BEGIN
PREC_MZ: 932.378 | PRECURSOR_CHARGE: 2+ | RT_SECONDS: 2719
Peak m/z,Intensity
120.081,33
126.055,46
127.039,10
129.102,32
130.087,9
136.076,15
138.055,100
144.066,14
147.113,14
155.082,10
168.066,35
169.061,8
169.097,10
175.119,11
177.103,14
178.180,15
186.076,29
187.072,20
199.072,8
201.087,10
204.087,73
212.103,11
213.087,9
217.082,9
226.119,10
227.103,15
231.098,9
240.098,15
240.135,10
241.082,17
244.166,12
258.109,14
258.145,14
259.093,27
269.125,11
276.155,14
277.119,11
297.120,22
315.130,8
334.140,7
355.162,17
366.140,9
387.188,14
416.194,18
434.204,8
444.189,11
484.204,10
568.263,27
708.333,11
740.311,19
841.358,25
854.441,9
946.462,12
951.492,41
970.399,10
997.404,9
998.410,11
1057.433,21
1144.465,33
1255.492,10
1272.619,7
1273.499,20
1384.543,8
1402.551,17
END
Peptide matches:
1. EGAGFEESSETGDYEEK	0.99
Calculated mass: 1862.7330 Da
Intensity explained: 39%
Peptide ends: one end was not made by the enzyme
Annotation:
147.113	y1
276.155	y2
568.263	y4
740.311	y6
841.358	y7
970.399	y8
1057.433	y9
1144.465	y10
1273.499	y11
1402.551	y12
187.072	b2
258.109	b3
315.130	b4
129.102	y1-H2O
130.087	y1-NH3
258.145	y2-H2O
387.188	y3-H2O
1255.492	y11-H2O
1384.543	y12-H2O
169.061	b2-H2O
240.098	b3-H2O
297.120	b4-H2O
444.189	b5-H2O
334.140	int. GFE
120.081	F immonium
136.076	Y immonium

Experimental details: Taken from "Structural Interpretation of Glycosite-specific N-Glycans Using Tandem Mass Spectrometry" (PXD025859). Conditions of this sample: organism: Mus musculus; material: brain; treatment: sialidase. The protease here was trypsin. Acquisition: HCD on Orbitrap Fusion Lumos.